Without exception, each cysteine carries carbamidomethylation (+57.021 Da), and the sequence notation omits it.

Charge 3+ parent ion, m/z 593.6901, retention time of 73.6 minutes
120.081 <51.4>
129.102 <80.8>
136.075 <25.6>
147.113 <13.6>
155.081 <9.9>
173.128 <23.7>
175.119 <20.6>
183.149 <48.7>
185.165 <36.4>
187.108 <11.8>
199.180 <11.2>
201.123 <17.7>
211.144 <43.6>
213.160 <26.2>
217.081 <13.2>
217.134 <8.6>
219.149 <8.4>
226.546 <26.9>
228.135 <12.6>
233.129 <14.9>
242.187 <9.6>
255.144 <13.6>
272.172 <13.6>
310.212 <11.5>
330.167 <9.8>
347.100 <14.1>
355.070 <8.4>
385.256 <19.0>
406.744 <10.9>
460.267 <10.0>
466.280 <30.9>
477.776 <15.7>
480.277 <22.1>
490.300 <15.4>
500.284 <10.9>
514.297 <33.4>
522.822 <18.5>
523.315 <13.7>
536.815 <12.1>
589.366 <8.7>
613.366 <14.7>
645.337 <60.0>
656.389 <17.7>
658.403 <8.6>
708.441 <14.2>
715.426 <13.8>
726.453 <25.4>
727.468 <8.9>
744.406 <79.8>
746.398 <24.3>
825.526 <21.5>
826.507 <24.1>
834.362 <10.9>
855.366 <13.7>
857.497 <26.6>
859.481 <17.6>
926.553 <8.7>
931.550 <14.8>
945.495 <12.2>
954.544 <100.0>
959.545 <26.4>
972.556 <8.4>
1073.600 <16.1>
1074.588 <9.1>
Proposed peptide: VILKGQSVPLVMELPR
Confidence: secure
Modified residues: none | Elemental formula: C81H143N21O21S | Monoisotopic mass: 1778.0488 Da | Mass error: -0.2 ppm | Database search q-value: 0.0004 | From protein: Ferrous iron transport protein B (Ferpe_0793, H9UBL6) | Residues: 455-470 | Taxon: Fervidobacterium pennivorans | Observed mass: 1778.048 Da
Peak identities:
175.12 y1
185.17 a2
213.16 b2
255.14 y2-NH3
272.17 y2
310.21 internal VPL
385.26 y3
477.78 y8²⁺
514.30 y4
645.34 y5
708.44 b7-H2O
726.45 b7
744.41 y6
825.53 b8
857.50 y7
954.54 y8

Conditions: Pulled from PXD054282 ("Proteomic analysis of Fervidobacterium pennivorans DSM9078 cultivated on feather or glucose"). Derived from Fervidobacterium pennivorans DSM 9078. The protease here was trypsin. Instrument of acquisition: Orbitrap Exploris 480.